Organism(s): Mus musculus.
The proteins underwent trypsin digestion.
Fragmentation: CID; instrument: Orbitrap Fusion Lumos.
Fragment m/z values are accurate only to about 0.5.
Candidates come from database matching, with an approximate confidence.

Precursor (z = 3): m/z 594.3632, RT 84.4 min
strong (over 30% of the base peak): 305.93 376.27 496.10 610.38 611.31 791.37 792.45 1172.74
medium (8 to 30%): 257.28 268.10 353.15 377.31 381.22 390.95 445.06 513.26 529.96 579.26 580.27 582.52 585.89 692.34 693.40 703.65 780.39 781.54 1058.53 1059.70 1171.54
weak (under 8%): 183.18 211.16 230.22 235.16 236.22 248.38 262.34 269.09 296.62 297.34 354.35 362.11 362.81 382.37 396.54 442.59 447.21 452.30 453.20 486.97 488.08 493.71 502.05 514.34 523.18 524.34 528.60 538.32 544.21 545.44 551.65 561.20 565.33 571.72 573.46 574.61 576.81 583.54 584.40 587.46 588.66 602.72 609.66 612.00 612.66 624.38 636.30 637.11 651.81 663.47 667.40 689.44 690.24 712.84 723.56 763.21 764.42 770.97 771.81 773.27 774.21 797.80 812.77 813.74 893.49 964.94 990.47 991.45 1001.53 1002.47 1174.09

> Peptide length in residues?
Its length is 12 residues.

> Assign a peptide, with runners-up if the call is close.
[TMT6plex]-FSDLVPIGLPHK[TMT6plex] [confident, 99%]

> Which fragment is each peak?
376.27 is y1 | 513.26 is y2 | 257.28 is y2^2 | 610.38 is y3 | 305.93 is y3^2 | 780.39 is y5 | 390.95 is y5^2 | 893.49 is y6 | 990.47 is y7 | 496.10 is y7^2 | 545.44 is y8^2 | 579.26 is b3 | 692.34 is b4 | 791.37 is b5 | 445.06 is b6^2 | 1001.53 is b7 | 1058.53 is b8 | 529.96 is b8^2 | 1171.54 is b9 | 703.65 is b11^2 | 377.31 is y1 iso1 | 514.34 is y2 iso1 | 580.27 is b3 iso1 | 611.31 is y3 iso1